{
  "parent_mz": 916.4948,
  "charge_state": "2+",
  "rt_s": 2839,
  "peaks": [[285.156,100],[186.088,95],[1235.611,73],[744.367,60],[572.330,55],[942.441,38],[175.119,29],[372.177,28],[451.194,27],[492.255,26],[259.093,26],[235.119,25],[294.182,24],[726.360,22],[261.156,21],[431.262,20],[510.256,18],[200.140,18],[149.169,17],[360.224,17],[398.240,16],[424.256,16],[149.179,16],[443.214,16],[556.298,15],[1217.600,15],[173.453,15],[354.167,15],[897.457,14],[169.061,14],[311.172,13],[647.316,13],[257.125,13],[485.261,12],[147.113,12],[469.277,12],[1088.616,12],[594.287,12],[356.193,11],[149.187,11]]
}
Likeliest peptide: GQVLAKPGSIHPHTN[Deamidated]FK
Chance of being right: 95%
Modified residues: deamidation on N15
Calculated mass: 1830.9741 Da
Bond coverage: 10 of 16
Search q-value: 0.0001
Protein's organism: Fusobacterium nucleatum
Precursor neutral mass: 1830.975 Da
Fragment ions: 147.113 -> y_1; 169.061 -> b_2-NH3; 186.088 -> b_2; 200.140 -> internal-AK; 235.119 -> internal-HP; 285.156 -> b_3; 294.182 -> y_2; 372.177 -> internal-HPH; 398.240 -> b_4; 451.194 -> internal-PHTN[Deamidated]; 469.277 -> b_5; 485.261 -> internal-IHPH; 492.255 -> internal-PGSIH; 510.256 -> y_4; 647.316 -> y_5; 726.360 -> y_6-H2O; 744.367 -> y_6; 1088.616 -> b_11; 1217.600 -> y_11-H2O; 1235.611 -> y_11

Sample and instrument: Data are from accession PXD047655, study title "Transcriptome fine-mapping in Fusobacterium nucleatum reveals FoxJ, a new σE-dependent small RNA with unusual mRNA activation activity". Sampled organism(s): Fusobacterium nucleatum subsp. nucleatum ATCC 23726. Experimental condition: strain: ATCC 23726; material: cells; genome: NZ_CP028109.1. Digestion: trypsin. The instrument in this experiment was Orbitrap Fusion; ions were fragmented by HCD.